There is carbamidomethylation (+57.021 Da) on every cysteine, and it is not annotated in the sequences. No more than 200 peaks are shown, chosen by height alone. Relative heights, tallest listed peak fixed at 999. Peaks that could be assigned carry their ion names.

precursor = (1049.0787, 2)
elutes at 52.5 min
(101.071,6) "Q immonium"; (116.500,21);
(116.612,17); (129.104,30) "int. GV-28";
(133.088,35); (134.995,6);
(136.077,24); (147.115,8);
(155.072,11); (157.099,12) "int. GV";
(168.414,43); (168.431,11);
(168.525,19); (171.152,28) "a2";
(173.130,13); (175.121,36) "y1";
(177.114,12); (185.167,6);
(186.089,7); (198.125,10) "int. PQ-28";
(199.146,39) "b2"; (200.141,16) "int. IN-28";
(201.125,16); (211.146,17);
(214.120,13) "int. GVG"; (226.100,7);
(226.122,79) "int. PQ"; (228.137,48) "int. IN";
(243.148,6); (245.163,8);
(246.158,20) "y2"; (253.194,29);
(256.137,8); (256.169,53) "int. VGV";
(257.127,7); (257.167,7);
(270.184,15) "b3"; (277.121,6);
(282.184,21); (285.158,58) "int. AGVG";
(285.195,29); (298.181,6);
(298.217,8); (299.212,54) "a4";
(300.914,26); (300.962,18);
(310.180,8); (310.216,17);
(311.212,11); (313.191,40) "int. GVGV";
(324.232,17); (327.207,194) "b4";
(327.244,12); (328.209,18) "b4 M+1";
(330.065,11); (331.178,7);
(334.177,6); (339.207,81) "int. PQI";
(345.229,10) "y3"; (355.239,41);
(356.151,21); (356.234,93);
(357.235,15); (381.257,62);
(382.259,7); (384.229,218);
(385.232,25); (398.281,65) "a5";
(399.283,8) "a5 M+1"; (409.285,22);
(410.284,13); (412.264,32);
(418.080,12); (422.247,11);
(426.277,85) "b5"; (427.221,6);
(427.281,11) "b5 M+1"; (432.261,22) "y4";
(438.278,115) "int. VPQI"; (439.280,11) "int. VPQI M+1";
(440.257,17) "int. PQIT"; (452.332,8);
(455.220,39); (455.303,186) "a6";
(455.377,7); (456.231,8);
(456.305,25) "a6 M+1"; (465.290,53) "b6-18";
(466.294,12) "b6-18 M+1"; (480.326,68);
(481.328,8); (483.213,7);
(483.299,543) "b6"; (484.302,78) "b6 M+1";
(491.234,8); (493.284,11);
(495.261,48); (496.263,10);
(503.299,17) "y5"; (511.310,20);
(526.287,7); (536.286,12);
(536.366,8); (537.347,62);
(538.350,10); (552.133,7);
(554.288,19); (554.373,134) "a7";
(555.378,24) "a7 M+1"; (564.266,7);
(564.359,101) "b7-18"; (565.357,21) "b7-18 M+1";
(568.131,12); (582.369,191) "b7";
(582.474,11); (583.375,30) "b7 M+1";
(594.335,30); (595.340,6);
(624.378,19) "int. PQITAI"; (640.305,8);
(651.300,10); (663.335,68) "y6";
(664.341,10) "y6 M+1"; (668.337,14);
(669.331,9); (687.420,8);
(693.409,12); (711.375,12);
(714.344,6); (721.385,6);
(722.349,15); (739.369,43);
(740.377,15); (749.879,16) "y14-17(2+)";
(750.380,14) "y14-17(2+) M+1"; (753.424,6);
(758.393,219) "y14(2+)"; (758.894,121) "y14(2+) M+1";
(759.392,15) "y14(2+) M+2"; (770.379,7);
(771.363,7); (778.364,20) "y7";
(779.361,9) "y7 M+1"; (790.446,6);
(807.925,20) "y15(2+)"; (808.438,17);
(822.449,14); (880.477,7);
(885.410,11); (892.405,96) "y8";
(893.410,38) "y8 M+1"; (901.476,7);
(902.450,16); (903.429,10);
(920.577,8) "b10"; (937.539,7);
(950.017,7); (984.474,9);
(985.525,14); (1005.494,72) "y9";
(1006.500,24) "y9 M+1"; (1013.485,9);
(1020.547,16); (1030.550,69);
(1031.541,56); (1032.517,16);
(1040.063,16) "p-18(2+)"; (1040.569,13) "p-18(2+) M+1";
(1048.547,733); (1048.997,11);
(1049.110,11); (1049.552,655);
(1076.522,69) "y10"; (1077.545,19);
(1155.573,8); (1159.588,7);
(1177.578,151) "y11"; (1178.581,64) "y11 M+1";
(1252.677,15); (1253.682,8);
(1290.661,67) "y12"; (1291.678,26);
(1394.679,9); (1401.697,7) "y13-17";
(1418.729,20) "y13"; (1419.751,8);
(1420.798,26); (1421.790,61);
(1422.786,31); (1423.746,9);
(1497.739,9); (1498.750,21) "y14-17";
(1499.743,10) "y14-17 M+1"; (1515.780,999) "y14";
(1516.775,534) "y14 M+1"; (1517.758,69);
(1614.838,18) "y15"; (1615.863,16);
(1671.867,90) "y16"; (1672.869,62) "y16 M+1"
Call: VVAGVGVPQITAINDCASVAR - 99%
Calculated monoisotopic mass: 2096.1048 Da
Error: +18.1 ppm
Bonds covered: 19 of 20
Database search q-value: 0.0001
Protein match: Inosine-5'-monophosphate dehydrogenase (guaB, A0A1D2KFH5)
Taxon: Brochothrix thermosphacta
Order not shown by the fragments: none

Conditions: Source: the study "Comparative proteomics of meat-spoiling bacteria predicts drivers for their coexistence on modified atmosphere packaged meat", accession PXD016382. Conditions of this sample: material: bacterial cells; medium: meat simulation medium; time: exponential growth phase. The sample was digested using trypsin. MS instrument: Q Exactive HF-X | fragmentation: HCD.